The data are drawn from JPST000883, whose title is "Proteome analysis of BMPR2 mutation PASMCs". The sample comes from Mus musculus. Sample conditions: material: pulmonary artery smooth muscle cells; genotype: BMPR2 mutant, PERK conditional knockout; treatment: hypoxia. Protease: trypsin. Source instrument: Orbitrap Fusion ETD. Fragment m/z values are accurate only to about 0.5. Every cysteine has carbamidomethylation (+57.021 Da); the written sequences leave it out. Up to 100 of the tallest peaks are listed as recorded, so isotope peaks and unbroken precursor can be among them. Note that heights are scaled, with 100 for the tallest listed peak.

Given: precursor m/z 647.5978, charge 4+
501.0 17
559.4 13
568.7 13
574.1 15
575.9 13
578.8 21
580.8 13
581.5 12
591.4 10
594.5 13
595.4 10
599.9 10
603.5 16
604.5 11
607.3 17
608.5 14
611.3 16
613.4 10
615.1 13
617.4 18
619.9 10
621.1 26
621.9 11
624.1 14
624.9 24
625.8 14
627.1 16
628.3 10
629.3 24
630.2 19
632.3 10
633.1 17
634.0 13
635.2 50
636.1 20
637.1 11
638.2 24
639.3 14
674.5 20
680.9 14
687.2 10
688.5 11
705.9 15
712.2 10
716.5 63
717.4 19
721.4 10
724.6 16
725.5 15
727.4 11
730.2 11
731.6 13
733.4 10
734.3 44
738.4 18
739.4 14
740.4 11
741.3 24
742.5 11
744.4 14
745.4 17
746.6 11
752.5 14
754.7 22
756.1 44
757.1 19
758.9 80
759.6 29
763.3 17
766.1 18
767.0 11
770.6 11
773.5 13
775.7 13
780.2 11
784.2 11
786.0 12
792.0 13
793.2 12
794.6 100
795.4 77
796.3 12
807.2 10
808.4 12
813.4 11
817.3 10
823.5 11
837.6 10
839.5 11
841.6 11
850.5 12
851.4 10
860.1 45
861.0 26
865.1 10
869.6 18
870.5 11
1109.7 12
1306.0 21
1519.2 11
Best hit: VQVLTAGSLMGVGDMISQQLVERR (prob. 0.90)
Mods: none
Elemental formula: C109H191N33O35S2
Precursor mass error: -0.0 ppm
Backbone bonds with an ion: 6 of 23
Source protein: Mitochondrial inner membrane protein Mpv17 (Mpv17, P19258)
Precursor neutral mass: 2586.362 Da
Residues whose order the peaks leave open: V1-L9, D14-L20, V21-R24
Peaks accounted for:
- 794.6: y(14)++
- 716.5: y(12)++
- 860.1: y(15)++
- 578.8: b(12)++
- 869.6: b(9)
- 766.1: y(13)++
- 738.4: b(8)-H2O
- 607.3: b(13)++
- 559.4: y(4)
- 870.5: b(9) iso1